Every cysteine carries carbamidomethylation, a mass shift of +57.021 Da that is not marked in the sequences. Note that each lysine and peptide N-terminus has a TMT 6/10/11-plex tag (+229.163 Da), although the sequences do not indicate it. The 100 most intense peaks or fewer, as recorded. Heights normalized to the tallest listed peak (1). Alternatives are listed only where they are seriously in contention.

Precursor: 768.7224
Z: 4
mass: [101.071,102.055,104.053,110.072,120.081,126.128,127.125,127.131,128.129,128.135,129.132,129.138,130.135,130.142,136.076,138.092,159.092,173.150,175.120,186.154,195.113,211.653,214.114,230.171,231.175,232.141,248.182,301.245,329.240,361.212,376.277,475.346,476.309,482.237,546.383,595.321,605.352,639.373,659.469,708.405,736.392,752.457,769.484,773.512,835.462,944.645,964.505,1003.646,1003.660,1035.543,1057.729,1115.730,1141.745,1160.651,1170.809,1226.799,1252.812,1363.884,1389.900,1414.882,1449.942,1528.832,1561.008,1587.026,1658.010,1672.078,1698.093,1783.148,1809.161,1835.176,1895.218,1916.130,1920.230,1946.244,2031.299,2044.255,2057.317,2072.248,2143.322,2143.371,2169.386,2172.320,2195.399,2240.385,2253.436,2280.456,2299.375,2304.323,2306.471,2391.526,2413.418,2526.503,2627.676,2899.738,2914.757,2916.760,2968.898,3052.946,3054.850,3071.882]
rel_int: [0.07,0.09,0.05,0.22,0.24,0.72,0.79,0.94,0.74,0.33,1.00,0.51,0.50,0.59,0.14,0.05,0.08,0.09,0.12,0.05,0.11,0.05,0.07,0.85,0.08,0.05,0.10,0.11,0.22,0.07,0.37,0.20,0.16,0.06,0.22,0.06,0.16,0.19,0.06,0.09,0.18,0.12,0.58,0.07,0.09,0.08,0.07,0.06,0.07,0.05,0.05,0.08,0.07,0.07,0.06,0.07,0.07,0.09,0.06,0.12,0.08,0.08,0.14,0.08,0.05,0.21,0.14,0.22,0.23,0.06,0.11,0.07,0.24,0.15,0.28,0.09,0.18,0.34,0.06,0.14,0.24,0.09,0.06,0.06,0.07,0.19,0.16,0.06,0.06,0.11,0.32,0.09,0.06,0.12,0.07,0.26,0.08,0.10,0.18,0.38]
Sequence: MILKLLEDKNGEVQNLAVK
Chance of being right: 99%
Alternative assignments: -
Modifications: only the fixed ones | Formula: C127[13C]16H247N29[15N]4O37S | Theoretical neutral mass: 3070.8600 Da | Matched intensity: 54% | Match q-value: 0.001 | Protein match: Cullin-associated NEDD8-dissociated protein 1 (CAND1, Q86VP6) | Location: 52-70 | Neutral mass: 3070.860 Da
Assigned peaks: 376.277 y1 +K, 475.346 y2 +V, 546.383 y3 +A, 659.469 y4 +L, 773.512 y5 +N, 1658.010 y11, 361.212 b1 +M, 944.645 b4 +ILK, 1057.729 b5 +L, 1170.809 b6 +L, 1414.882 b8 +ED, 2072.248 b12, 2299.375 b14 +VQ, 2413.418 b15 +N, 2526.503 b16 +L, 2044.255 a12, 3071.882 precursor, 101.071 imm(Q), 102.055 imm(E), 104.053 imm(M), 230.171 intact tag, 126.128 tag reporter, 127.125 tag reporter, 127.131 tag reporter, 128.129 tag reporter, 128.135 tag reporter, 129.132 tag reporter, 129.138 tag reporter, 130.135 tag reporter, 130.142 tag reporter, 231.175 intact tag iso1

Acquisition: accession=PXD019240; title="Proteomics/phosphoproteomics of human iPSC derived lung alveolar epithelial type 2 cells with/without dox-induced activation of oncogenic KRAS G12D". Source species: Homo sapiens. The sample: strain: iPSC line with NKX2-1 GFP and SFTPC tdTomato reporters; material: iPSC-derived alveolar epithelial type 2 cells; genotype: doxycycline-inducible KRAS G12D in AAVS1; extract: whole proteome; tmt mix: doxycycline vs vehicle. Peptides were generated by digestion with trypsin. The mass spectrometer used for acquisition was Q Exactive HF-X. Where isotope peaks gave a fragment's charge, it was converted to its singly charged m/z.